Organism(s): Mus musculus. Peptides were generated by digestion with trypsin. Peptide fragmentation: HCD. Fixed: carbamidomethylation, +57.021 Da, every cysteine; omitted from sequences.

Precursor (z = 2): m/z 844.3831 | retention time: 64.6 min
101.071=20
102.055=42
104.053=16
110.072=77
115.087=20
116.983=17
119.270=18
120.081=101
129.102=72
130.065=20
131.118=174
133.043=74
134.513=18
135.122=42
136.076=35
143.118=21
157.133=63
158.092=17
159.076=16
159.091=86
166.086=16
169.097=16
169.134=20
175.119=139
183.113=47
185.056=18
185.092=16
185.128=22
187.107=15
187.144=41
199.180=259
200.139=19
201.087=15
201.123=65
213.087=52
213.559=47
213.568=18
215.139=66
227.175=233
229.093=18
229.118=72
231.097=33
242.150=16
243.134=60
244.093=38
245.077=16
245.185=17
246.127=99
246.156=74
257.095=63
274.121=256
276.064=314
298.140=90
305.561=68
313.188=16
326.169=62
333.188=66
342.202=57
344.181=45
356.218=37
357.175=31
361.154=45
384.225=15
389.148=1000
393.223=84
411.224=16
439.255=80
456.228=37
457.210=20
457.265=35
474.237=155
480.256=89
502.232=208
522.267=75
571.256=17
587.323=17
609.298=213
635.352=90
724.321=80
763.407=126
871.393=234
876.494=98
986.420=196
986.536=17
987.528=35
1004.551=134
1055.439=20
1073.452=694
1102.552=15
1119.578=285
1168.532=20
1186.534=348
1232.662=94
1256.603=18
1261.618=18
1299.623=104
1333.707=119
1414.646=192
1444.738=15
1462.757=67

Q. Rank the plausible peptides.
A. {"ICDLLSDFDEFSAR": 0.99}

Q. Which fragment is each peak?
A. {"imm(E)": 102.055, "imm(F)": 120.081, "imm(C(cam))": 133.043, "y1-NH3": 158.092, "SA internal": 159.076, "y1": 175.119, "LS-H2O internal": 183.113, "LS internal": 201.123, "DL internal": 229.118, "DE internal": 245.077, "a2": 246.127, "y2": 246.156, "b2": 274.121, "CD internal": 276.064, "y3": 333.188, "DLL internal": 342.202, "a3": 361.154, "b3": 389.148, "a4": 474.237, "y4": 480.256, "b4": 502.232, "y5": 609.298, "y6": 724.321, "y7": 871.393, "y8": 986.420, "y9-H2O": 1055.439, "y9": 1073.452, "y10-H2O": 1168.532, "y10": 1186.534, "y11": 1299.623, "y12": 1414.646}
Another precursor seems to contribute: LLETIDQLQLEFAR, charge 2, m/z 844.96; its peaks: b2 227.175, b3 356.218, y3 393.223, b4 457.265, y4 522.267, y5 635.352, y6 763.407, y7 876.494, y8 1004.551, y9 1119.578, y10 1232.662, y11 1333.707, y12 1462.757